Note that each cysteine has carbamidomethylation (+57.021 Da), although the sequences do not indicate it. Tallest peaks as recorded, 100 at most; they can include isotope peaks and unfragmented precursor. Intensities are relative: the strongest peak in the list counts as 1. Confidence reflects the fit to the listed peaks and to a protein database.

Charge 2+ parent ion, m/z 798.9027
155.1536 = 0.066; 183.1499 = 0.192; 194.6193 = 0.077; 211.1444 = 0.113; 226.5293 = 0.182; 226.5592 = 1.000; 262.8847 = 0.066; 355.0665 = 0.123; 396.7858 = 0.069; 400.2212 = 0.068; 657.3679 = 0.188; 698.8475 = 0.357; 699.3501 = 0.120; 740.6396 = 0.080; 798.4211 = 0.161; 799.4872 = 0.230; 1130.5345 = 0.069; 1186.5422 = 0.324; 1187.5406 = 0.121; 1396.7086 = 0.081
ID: VTPLGGGQDDGPTINR
Certainty: about even
What each peak is: 698.8475 y14++; 1186.5422 y12+; 657.3679 y6+; 1187.5406 y12+ isotope; 699.3501 y14++ isotope; 1396.7086 y14+

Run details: Biological source: Fomitopsis pinicola. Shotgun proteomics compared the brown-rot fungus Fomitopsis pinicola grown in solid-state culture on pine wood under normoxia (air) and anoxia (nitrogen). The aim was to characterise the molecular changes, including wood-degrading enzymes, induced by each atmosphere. Digestion enzyme: trypsin. MS used: Orbitrap Exploris 480.